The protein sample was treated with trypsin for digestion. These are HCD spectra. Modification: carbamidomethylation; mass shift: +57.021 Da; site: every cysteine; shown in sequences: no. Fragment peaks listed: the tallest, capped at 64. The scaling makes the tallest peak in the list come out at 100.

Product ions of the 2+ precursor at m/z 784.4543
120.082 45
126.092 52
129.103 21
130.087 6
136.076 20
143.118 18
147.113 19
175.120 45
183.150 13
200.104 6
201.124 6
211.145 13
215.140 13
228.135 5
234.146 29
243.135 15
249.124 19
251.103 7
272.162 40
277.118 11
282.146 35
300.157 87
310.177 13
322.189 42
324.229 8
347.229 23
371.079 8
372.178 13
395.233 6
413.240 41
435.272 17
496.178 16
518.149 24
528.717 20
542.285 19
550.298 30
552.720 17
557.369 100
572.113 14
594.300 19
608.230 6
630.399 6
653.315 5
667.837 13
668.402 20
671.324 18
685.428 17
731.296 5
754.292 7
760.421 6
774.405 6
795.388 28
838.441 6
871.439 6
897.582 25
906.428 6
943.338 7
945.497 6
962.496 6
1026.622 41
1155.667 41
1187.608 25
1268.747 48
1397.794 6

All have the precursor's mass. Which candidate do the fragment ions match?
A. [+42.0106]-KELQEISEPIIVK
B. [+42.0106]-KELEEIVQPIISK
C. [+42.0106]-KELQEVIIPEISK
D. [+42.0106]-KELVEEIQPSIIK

It is B, [+42.0106]-KELEEIVQPIISK.

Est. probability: 95%
Fragment matches:
147.113 → y1
234.146 → y2
347.229 → y3
557.369 → y5
685.428 → y6
897.582 → y8
1026.622 → y9
1155.667 → y10
1268.747 → y11
1397.794 → y12
300.157 → b2
413.240 → b3
542.285 → b4
671.324 → b5
129.103 → y1-H2O
130.087 → y1-NH3
668.402 → y6-NH3
282.146 → b2-H2O
395.233 → b3-H2O
653.315 → b5-H2O
143.118 → a1
272.162 → a2
183.150 → internal-PI-CO
201.124 → internal-IS
211.145 → internal-PI
215.140 → internal-EL-CO
228.135 → internal-VQ
243.135 → internal-EL
324.229 → internal-PII
372.178 → internal-ELE